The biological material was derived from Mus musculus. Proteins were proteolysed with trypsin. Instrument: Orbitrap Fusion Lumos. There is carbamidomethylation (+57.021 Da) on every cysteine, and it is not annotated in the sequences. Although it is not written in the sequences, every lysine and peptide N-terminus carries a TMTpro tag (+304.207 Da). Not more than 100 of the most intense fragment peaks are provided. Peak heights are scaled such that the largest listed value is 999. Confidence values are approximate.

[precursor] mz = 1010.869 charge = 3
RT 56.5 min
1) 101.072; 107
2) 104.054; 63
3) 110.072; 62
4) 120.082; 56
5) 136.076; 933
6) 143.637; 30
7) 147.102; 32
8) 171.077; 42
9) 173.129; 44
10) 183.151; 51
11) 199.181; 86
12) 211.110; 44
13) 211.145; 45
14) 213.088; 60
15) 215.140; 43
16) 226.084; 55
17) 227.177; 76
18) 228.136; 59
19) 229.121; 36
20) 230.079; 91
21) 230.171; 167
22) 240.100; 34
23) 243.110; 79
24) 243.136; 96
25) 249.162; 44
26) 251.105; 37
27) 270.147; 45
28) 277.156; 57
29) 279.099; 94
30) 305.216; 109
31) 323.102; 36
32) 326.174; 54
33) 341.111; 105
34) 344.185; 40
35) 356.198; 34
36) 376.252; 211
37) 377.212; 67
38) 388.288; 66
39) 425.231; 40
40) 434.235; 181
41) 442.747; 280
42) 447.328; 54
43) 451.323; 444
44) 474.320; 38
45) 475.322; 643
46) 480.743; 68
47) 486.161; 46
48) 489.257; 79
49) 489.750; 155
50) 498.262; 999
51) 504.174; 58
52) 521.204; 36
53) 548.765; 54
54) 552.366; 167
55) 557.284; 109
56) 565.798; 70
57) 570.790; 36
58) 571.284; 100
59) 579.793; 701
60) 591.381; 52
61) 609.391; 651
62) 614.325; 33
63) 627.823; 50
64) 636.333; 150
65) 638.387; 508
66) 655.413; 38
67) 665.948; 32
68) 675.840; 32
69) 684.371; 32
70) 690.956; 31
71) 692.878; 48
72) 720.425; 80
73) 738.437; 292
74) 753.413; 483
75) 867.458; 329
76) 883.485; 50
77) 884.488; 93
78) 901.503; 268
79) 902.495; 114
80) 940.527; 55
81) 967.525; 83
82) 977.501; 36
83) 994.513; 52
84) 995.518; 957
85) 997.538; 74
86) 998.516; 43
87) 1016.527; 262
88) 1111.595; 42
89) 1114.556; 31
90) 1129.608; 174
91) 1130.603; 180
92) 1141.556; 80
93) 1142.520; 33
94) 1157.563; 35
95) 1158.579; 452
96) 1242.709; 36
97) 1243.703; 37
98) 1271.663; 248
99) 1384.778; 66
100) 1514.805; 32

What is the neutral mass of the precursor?
3029.585 Da, found by subtracting 1.00728 from the m/z and multiplying the difference by 3.

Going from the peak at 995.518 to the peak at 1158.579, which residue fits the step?
Here the gap is 163.061, a match for tyrosine (Y) with its residue mass of 163.063.

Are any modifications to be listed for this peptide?
No, none.

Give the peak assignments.
451.323 is y1 | 552.366 is y2 | 609.391 is y3 | 738.437 is y4 | 901.503 is y5 | 1016.527 is y6 | 1129.608 is y7 | 1242.709 is y8 | 376.252 is b1 | 475.322 is b2 | 638.387 is b3 | 753.413 is b4 | 867.458 is b5 | 995.518 is b6 | 1158.579 is b7 | 1271.663 is b8 | 591.381 is y3-H2O | 720.425 is y4-H2O | 883.485 is y5-H2O | 442.747 is y5-NH3 2+ | 998.516 is y6-H2O | 1111.595 is y7-H2O | 1130.603 is y17-H2O 2+ | 977.501 is b6-H2O | 1141.556 is b7-NH3 | 447.328 is a2 | 967.525 is a6 | 199.181 is internal-LL-CO | 215.140 is internal-LE-CO | 227.177 is internal-LL | 229.121 is internal-LD | 230.079 is internal-DN | 243.110 is internal-NQ | 243.136 is internal-LE | 249.162 is internal-YL-CO | 251.105 is internal-YD-CO | 277.156 is internal-YL | 279.099 is internal-YD | 326.174 is internal-LET-H2O | 344.185 is internal-LET | 521.204 is internal-YDNQ | 101.072 is imm Q | 136.076 is imm Y | 305.216 is cleaved tag | 1243.703 is y8 isotope

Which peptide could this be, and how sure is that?
AVYDNQYLLETSSLLDYEGTK
Est. probability: 99%
Alternatives: none found

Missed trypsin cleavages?
No site was missed.

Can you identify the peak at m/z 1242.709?
The m/z 1242.709 peak is y8, meaning the last 8 residues (LLDYEGTK), charge 1+.

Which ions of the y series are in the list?
y1, y2, y3, y4, y5, y6, y7 and y8.